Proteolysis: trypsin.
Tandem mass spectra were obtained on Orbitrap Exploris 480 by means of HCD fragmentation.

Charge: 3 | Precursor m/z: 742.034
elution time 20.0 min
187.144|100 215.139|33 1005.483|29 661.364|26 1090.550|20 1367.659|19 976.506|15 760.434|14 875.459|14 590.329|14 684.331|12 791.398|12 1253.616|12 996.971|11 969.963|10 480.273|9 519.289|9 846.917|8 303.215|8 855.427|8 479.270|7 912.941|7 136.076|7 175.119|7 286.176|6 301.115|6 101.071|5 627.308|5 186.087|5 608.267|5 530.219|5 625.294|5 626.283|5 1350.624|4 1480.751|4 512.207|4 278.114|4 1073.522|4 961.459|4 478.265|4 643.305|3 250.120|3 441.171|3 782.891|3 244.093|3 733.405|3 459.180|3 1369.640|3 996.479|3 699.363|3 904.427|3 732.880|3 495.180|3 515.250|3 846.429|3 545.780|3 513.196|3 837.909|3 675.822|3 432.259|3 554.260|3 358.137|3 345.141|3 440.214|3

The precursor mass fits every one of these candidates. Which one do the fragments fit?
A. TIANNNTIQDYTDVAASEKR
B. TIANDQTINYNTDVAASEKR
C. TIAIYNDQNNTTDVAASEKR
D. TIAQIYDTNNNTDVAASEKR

(B)
Matched fragment ions of the b and y series: 14 for A, 25 for B, 14 for C and 15 for D.

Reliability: secure
Ion assignments: y1+ (175.12), y2+ (303.22), y3+ (432.26), y4+ (519.29), y5+ (590.33), y6+ (661.36), y7+ (760.43), y8+ (875.46), y9+ (976.51), y10+ (1090.55), y10++ (545.78), y11+ (1253.62), y11++ (627.31), y12+ (1367.66), y12++ (684.33), y13+ (1480.75), y14++ (791.40), y15++ (855.43), y16++ (912.94), y17++ (969.96), y18++ (1005.48), b2+ (215.14), b3+ (286.18), b5+ (515.25), b6+ (643.31), y10-NH3+ (1073.52), y12-NH3+ (1350.62), y12-NH3++ (675.82), y14-NH3++ (782.89), y15-H2O++ (846.43), y15-NH3++ (846.92), y16-NH3++ (904.43), y18-H2O++ (996.48), y18-NH3++ (996.97), b6-H2O+ (625.29), b6-NH3+ (626.28), a2+ (187.14), internal AN (186.09), internal DQ (244.09), internal NY-CO (250.12), internal NY (278.11), internal AND (301.12), internal DQT (345.14), internal NDQ (358.14), imm Q (101.07), imm Y (136.08)